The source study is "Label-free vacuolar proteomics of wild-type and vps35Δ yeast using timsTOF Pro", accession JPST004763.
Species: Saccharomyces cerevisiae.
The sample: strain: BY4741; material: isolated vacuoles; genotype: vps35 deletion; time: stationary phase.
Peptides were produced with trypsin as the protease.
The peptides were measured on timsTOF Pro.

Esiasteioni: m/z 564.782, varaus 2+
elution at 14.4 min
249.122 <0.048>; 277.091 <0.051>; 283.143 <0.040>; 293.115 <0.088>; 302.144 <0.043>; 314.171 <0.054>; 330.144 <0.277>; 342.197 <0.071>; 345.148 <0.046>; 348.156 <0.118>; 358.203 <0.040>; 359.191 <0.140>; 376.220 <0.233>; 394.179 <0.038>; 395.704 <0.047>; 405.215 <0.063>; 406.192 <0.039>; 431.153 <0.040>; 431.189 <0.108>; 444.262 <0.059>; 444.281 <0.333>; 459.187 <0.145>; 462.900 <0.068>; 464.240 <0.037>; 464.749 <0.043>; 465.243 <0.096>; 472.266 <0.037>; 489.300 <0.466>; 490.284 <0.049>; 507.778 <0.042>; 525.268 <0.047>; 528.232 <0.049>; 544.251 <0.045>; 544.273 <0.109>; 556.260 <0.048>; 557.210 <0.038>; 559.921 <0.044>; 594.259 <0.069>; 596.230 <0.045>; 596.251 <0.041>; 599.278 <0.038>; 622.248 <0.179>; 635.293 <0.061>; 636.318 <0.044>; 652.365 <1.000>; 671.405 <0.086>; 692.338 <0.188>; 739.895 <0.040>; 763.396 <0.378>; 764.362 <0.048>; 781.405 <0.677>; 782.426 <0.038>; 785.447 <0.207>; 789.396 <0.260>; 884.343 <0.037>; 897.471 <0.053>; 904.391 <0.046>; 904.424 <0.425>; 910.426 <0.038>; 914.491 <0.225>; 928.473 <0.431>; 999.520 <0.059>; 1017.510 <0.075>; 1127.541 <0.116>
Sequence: EAFEYLQTK, 99%
Molecular formula: C52H77N11O17; Share of listed intensity explained: 53%; Organism: Saccharomyces cerevisiae; Precursor neutral mass: 1127.549 Da; Order taken from the database: Q7-K9
Identified fragments:
- int(EY), 293.12
- b3-H2O, 330.14
- b3, 348.16
- y3-H2O, 358.20
- y3-NH3, 359.19
- y3, 376.22
- int(YLQ), 405.22
- b4-H2O, 459.19
- y7^2, 464.75
- y4, 489.30
- p-NH3^2, 556.26
- b5-H2O, 622.25
- y5, 652.37
- y6-H2O, 763.40
- y6, 781.41
- y7, 928.47
- y8, 999.52